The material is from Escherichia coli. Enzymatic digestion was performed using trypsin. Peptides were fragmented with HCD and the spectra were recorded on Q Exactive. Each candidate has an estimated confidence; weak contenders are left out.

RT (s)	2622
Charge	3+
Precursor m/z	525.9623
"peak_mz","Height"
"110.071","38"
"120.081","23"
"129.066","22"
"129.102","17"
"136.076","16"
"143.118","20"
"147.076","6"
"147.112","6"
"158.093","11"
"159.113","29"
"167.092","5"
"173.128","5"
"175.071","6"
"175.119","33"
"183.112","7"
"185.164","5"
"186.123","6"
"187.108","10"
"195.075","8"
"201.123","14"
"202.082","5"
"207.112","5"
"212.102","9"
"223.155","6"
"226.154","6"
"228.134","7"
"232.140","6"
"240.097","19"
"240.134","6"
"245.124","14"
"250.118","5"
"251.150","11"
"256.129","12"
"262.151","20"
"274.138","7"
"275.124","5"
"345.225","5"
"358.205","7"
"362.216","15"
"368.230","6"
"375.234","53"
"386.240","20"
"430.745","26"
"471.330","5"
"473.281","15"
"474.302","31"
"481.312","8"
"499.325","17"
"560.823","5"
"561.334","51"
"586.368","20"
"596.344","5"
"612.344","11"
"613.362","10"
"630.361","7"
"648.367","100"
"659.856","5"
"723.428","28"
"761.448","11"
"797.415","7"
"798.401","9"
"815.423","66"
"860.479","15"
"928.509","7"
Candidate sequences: {"KGTVLNSDISSVISR": 0.99}
Mods: none
Calculated monoisotopic mass: 1574.8628 Da
Precursor error: +1.4 ppm
From protein: D-ribose pyranase (rbsD, Q8XAW8)
Species: Escherichia coli
Stretches of unproven order: K1-G2, T3-V4, S7-D8
Fragment annotation: y1+ +R = 175.12 | y2+ +S = 262.15 | y3+ +I = 375.23 | y4+ +V = 474.30 | y5+ +S = 561.33 | y6+ +S = 648.37 | y7+ +I = 761.45 | b2+ +KG = 186.12 | b4+ +TV = 386.24 | b5+ +L = 499.33 | b6+ +N = 613.36 | b8+ +SD = 815.42 | b9+ +I = 928.51 | y1-NH3+ = 158.09 | y2-NH3+ = 245.12 | y3-NH3+ = 358.21 | y6-H2O+ = 630.36 | b4-H2O+ = 368.23 | b5-H2O+ = 481.31 | b6-NH3+ = 596.34 | b8-H2O+ = 797.42 | b8-NH3+ = 798.40 | a5+ = 471.33 | int(SS-CO) = 147.08 | int(SV-CO) = 159.11 | int(TV-CO) = 173.13 | int(SS) = 175.07 | int(TV-H2O) = 183.11 | int(SV) = 187.11 | int(TV) = 201.12 | int(NS) = 202.08 | int(LN) = 228.13 | int(SSV-H2O) = 256.13 | int(SSV) = 274.14